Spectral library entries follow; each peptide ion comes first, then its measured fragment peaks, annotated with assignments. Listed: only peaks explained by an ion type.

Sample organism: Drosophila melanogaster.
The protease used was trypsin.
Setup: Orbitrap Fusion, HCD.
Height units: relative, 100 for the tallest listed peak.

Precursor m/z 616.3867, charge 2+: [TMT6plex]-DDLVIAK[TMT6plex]
213.160 1 int LV
229.119 2 int DL
230.171 52 whole tag
328.187 3 int DLV
345.198 24 b1
376.276 34 y1
447.314 50 y2
460.225 100 b2
545.315 7 a3
560.399 48 y3
573.310 57 b3
607.384 5 precursor-H2O^2
644.384 15 a4
654.368 1 b4-H2O
659.468 21 y4
672.379 69 b4
757.468 4 a5
772.552 24 y5
785.464 33 b5
856.501 14 b6
887.580 9 y6
Certainty: 0.99

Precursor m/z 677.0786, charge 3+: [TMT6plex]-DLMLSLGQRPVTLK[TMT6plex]
169.134 9 int PV-CO
186.087 7 int GQ
197.128 9 int PV
230.170 99 whole tag
345.197 54 b1
376.275 91 y1
430.286 14 a2
458.281 33 b2
463.305 12 y6-NH3^2
489.359 27 y2
561.327 7 a3
589.322 49 b3
590.407 47 y3
620.900 9 y9^2
622.355 43 b9^2
664.417 13 y10^2
671.076 9 precursor-H2O^3
689.475 13 y4
702.405 41 b4
720.958 15 y11^2
771.427 21 b5-H2O
786.479 20 y12^2
786.528 100 y5
789.438 49 b5
827.480 7 b13^2
843.021 41 y13^2
884.510 15 b6-H2O
902.523 14 b6
925.603 10 y6-NH3
959.544 16 b7
1087.602 9 b8
1110.682 7 y8-NH3
1226.676 9 b9-NH3
Certainty: 0.99

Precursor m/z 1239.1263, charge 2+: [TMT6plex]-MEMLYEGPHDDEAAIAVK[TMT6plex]
230.170 90 whole tag
235.119 6 int PH
333.215 15 a1
361.210 28 b1
376.275 72 y1
407.167 6 int GPHD
462.258 20 a2
465.172 5 int PHDD
475.343 42 y2
490.253 86 b2
546.381 63 y3
593.298 20 a3
621.293 100 b3
659.465 24 y4
665.252 5 int PHDDEA
706.382 23 a4
730.502 19 y5
734.377 86 b4
774.339 13 b11^2
774.840 18 b11^2+i
801.539 18 y6
838.859 17 b12^2
839.361 24 b12^2+i
869.446 14 a5
874.379 13 b13^2
874.880 27 b13^2+i
897.441 47 b5
909.898 12 b14^2
910.399 19 b14^2+i
930.582 16 y7
998.489 11 a6
1026.483 51 b6
1045.609 16 y8
1083.504 30 b7
1160.634 12 y9
1394.746 7 y11
1395.747 8 y11+i
1432.642 7 b10
1433.649 8 b10+i
1451.765 10 y12
1452.770 12 y12+i
1547.670 10 b11
1548.672 11 b11+i
Certainty: 0.99

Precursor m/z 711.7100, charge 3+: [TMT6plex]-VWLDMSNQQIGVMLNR
175.119 13 y1
202.082 5 int SN
219.080 3 int MS
229.118 3 int LD
230.170 21 whole tag
243.109 5 int NQ
257.125 3 int QQ
272.135 10 y2-NH3
288.138 7 int GVM
289.162 7 y2
301.244 8 a1
329.238 23 b1
385.219 5 y3-NH3
402.246 10 y3
487.324 3 a2
515.318 26 b2
516.260 4 y4-NH3
533.286 22 y4
600.408 3 a3
628.402 22 b3
632.355 9 y5
672.349 4 y6-NH3
689.377 83 y6
743.429 100 b4
802.461 40 y7
846.475 3 a5
874.470 28 b5
913.492 5 y8-NH3
930.520 15 y8
933.507 4 a6
943.492 9 b6-H2O
961.502 17 b6
1041.552 4 y9-NH3
1057.533 3 b7-H2O
1075.545 9 b7
1203.603 4 b8
1204.606 4 b8+i
Certainty: 0.99

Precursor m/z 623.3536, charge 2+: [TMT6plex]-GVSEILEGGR
158.093 26 y1-NH3
175.119 35 y1
215.114 9 y2-NH3
230.170 59 whole tag
272.135 20 y3-NH3
287.192 30 b1
289.162 69 y3
358.265 20 a2
386.260 20 b2
401.178 8 y4-NH3
418.204 8 y4
473.292 14 b3
531.289 11 y5
574.340 18 a4
602.335 100 b4
614.348 9 precursor-H2O^2
644.373 26 y6
687.424 19 a5
715.419 82 b5
773.415 9 y7
828.504 36 b6
860.448 28 y8
957.546 31 b7
959.516 10 y9
Certainty: 0.99

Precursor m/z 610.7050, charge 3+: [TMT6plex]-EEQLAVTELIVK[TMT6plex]
183.113 8 int VT-H2O
199.180 3 int LI-CO
201.123 3 int VT
203.103 4 int TE-CO
213.087 4 int TE-H2O
215.139 2 int EL-CO
227.175 2 int LI
230.170 16 whole tag
231.097 12 int TE
243.134 2 int EL
254.150 10 int AVT-H2O
272.160 2 int AVT
344.181 4 int TEL
359.212 3 b1
376.275 61 y1
475.344 100 y2
488.255 7 b2
588.319 3 a3
588.428 51 y3
616.314 52 b3
701.403 6 a4
701.512 21 y4
729.398 58 b4
772.440 4 a5
800.435 89 b5
812.543 2 y5-H2O
830.555 7 y5
871.508 2 a6
899.503 25 b6
931.602 8 y6
982.540 10 b7-H2O
1000.550 6 b7
1101.598 2 a8
1111.582 5 b8-H2O
1129.593 15 b8
1242.677 4 b9
Certainty: 0.99